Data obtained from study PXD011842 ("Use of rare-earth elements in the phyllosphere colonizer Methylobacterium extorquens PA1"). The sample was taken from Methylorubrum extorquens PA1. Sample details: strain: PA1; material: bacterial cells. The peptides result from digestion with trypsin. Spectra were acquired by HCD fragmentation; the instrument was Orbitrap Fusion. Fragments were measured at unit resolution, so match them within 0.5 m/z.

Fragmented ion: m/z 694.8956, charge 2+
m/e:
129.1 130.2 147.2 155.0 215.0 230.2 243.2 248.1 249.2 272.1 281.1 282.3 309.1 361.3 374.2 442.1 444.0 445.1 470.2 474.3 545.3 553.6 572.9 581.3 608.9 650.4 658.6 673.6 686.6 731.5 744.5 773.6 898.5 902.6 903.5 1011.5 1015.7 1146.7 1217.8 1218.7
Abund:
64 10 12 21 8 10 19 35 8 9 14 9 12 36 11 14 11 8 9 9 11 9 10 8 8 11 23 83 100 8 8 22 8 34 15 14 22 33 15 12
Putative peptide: [Carbamyl]-KAMLEDIAILTK
How sure: 60%
Not ruled out: K[Carbamyl]AMLEDIAILTK (25%)
Positional isomers that this scan does not fully resolve.
Assignments (first sequence):
y1: 147.2
y2: 248.1
y3: 361.3
y4: 474.3
y5: 545.3
y6: 658.6
y7: 773.6
y8: 902.6
y9: 1015.7
y10: 1146.7
y11: 1217.8
b2: 243.2
b3: 374.2
b6: 731.5
y1-18: 129.1
y2-18: 230.2
b4-17: 470.2
b8-17: 898.5
b9-17: 1011.5
y8 M+1: 903.5
y11 M+1: 1218.7